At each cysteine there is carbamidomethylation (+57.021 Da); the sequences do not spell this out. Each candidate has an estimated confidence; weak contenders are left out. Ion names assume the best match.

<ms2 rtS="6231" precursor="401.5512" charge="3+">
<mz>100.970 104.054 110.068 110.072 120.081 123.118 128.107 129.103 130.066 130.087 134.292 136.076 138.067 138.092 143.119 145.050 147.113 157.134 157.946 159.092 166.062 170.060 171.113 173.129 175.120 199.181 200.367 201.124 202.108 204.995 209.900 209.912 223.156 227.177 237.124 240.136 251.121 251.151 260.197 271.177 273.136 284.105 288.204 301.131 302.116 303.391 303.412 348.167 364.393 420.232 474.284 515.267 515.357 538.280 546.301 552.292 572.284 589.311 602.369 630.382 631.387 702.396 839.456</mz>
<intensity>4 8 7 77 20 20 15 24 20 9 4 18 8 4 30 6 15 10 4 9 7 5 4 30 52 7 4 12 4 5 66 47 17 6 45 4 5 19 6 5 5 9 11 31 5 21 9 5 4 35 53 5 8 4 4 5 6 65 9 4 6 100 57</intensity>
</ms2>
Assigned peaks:
m/z 175.12: y1 +R
m/z 288.20: y2 +I
m/z 474.28: y3 +W
m/z 589.31: y4 +D
m/z 702.40: y5 +L
m/z 839.46: y6 +H
m/z 420.23: y6(2+)
m/z 552.29: y8(2+) +TY
m/z 201.12: b2 +VT
m/z 271.18: y2-NH3
m/z 572.28: y4-NH3
m/z 173.13: a2
m/z 223.16: int(HL-CO)
m/z 251.15: int(HL)
m/z 273.14: int(YH-CO)
m/z 301.13: int(YH)
m/z 302.12: int(DW)
m/z 515.27: int(TYHL)
m/z 110.07: imm. H
m/z 136.08: imm. Y
m/z 159.09: imm. W
Putative peptide: VTYHLDWIR
Confidence: 99%
Close rivals: none
Modified residues: none | Calculated monoisotopic mass: 1201.6244 Da | Precursor error: +6.1 ppm | Share of listed intensity explained: 55% | Backbone bonds with an ion: 8 of 8 | Observed mass: 1201.632 Da

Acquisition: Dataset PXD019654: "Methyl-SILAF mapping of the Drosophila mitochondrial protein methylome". Sample from Drosophila melanogaster. The protease used was trypsin. Frag. method: HCD.